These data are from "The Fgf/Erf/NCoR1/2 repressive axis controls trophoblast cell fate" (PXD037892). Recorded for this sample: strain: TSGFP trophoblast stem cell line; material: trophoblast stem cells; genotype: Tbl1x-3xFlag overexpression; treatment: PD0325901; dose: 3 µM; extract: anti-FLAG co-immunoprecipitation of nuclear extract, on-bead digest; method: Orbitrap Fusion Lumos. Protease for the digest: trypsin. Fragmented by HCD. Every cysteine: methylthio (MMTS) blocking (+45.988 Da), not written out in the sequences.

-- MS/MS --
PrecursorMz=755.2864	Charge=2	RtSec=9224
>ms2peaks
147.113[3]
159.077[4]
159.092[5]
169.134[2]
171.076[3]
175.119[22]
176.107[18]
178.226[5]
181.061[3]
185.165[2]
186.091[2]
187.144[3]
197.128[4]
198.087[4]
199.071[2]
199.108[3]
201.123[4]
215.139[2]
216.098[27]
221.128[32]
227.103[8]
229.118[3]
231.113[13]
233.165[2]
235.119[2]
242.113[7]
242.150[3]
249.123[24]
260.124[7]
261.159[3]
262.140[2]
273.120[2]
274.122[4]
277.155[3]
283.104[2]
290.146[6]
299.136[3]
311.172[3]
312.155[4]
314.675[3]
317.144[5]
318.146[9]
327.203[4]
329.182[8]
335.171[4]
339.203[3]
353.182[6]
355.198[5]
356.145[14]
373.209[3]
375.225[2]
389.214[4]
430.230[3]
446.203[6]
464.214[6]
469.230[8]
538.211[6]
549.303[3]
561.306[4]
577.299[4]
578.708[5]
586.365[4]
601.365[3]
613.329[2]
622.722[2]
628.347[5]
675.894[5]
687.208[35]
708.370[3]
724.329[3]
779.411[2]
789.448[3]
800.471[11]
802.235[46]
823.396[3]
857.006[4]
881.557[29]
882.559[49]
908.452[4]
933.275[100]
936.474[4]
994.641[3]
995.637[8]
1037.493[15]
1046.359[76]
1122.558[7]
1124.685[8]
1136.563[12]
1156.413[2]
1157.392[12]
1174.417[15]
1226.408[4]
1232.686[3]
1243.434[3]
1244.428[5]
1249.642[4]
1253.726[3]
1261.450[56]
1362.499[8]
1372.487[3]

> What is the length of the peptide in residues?
Residue count: 12.

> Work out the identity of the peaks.
175.119 y1 | 290.146 y2 | 389.214 y3 | 538.211 y4 | 687.208 y5 | 802.235 y6 | 933.275 y7 | 1046.359 y8 | 1174.417 y9 | 1261.450 y10 | 1362.499 y11 | 249.123 b2 | 464.214 b4 | 577.299 b5 | 273.120 y2-NH3 | 1156.413 y9-H2O | 1157.392 y9-NH3 | 578.708 y9-H2O++ | 1243.434 y10-H2O | 1244.428 y10-NH3 | 622.722 y10-NH3++ | 231.113 b2-H2O | 318.146 b3-H2O | 446.203 b4-H2O | 221.128 a2 | 549.303 a5 | 198.087 int(SQ-H2O) | 216.098 int(SQ) | 242.150 int(QL) | 299.136 int(TSQ-H2O) | 311.172 int(SQL-H2O) | 317.144 int(TSQ) | 329.182 int(SQL) | 430.230 int(TSQL)

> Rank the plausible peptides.
  FTSQLMDCCVDR [very strong, 99%]